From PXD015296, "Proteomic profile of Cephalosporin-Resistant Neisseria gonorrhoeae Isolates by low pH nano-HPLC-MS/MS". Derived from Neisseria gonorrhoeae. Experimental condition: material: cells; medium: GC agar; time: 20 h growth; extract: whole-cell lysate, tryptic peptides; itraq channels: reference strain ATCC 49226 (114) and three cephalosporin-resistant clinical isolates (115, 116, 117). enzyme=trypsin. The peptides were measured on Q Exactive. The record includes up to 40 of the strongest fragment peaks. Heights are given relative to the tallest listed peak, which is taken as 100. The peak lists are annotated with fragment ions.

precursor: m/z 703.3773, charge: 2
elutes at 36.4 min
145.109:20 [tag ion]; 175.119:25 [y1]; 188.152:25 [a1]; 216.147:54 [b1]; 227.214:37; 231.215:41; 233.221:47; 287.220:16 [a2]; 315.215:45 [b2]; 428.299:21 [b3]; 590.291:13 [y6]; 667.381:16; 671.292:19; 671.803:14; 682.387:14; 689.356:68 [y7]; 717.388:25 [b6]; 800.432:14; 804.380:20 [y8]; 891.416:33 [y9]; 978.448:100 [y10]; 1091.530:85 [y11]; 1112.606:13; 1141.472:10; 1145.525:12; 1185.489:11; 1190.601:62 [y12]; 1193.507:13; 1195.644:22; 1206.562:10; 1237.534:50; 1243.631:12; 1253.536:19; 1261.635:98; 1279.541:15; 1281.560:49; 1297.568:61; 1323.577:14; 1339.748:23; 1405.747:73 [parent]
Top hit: (+144.10)-AVLSSDVAASGER (secure)
Formula: C55[13C]3H100N17[15N]O22 | Precursor mass error: +5.0 ppm | Bond coverage: 8 of 12 | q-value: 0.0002 | Neutral mass: 1404.740 Da